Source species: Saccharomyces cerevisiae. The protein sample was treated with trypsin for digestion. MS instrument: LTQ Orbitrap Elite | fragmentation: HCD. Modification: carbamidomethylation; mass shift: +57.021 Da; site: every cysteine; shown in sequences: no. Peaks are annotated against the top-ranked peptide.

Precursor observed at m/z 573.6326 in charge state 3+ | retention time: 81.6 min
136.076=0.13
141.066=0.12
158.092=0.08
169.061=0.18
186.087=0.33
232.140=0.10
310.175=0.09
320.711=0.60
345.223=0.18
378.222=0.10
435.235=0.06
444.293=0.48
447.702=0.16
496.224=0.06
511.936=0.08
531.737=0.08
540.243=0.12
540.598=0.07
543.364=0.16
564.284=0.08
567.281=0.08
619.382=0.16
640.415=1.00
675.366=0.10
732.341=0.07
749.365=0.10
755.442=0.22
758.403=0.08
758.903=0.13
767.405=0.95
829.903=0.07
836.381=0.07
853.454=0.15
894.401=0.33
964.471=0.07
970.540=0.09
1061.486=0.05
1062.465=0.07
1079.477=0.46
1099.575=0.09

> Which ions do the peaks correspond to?
y6	640.415
y14 2+	767.405
y6 2+	320.711
y4	444.293
b10	1079.477
b2	186.087
y7	755.442
b2-NH3	169.061
y3	345.223
y5	543.364
y14-NH3 2+	758.903
b10 2+	540.243
y12 2+	675.366
y7 2+	378.222
b7	749.365
y2	232.140
y9	970.540
y10	1099.575
a2	158.092
y14 3+	511.936
y14-H2O 2+	758.403
b10-NH3 2+	531.737
b10-NH3	1062.465
b8	836.381
b7-NH3	732.341
int(PSHL)	435.235

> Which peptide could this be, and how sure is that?
ANPSHLESQDPVVLGR
Certainty: 99%